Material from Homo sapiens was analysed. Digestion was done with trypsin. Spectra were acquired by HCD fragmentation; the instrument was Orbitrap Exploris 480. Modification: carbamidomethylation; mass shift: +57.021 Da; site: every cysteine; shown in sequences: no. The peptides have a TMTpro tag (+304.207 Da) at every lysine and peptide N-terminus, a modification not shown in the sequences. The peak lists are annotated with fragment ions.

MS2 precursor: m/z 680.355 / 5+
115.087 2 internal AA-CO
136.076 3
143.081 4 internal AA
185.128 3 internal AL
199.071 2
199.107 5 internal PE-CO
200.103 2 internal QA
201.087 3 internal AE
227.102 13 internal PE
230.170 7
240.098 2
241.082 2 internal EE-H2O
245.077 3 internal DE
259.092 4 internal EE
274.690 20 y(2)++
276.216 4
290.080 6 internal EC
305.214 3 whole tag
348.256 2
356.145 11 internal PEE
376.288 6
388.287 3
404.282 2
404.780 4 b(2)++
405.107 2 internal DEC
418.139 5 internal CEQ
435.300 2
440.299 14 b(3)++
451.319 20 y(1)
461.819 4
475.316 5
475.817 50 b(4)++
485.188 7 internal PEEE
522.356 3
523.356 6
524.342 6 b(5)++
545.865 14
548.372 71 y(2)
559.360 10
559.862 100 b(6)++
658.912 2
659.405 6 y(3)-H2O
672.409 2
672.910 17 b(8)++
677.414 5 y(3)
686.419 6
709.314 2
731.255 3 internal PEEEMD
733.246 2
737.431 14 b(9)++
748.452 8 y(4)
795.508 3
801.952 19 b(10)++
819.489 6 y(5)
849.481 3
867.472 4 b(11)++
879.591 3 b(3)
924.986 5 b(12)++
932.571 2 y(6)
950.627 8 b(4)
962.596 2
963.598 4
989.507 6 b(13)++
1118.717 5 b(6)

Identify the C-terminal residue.
K, that is, lysine.

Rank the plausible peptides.
1) KAAAPAPEEEMDECEQALAAEPK, 0.99